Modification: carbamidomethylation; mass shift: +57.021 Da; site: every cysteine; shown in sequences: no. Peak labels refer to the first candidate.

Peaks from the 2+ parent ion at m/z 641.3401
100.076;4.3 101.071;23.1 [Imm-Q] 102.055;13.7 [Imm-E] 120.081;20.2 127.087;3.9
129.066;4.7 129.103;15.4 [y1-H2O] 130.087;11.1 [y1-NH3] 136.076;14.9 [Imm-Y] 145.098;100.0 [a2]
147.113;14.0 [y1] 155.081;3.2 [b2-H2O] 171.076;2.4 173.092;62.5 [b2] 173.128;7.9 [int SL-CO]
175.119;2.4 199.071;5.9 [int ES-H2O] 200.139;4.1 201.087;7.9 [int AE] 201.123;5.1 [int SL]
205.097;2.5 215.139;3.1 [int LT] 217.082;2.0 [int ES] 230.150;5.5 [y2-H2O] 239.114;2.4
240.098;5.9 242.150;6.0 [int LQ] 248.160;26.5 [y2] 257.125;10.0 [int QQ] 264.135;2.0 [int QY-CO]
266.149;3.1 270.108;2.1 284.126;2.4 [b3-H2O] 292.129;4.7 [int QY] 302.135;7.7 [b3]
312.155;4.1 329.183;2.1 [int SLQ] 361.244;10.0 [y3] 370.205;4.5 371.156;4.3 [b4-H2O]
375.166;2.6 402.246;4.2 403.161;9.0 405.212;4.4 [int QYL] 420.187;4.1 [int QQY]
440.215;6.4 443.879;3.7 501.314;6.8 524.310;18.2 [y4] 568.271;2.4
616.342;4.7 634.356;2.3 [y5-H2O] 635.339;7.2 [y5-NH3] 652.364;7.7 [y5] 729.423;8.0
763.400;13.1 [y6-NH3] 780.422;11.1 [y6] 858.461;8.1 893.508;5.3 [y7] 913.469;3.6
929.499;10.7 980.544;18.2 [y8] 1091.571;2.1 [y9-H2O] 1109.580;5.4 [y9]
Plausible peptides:
1. TAESLQQYLTK 99%
PTMs: none; Calculated mass: 1280.6612 Da; Mass error: +3.4 ppm; Share of listed intensity explained: 77%; Bond coverage: 9 of 10; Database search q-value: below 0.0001; Neutral mass: 1280.666 Da; Order taken from the database: T1-A2

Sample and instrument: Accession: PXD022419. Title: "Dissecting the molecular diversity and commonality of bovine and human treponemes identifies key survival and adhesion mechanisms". Experimental condition: material: cell pellet. Enzyme used for proteolysis: trypsin. Data were collected on Q Exactive.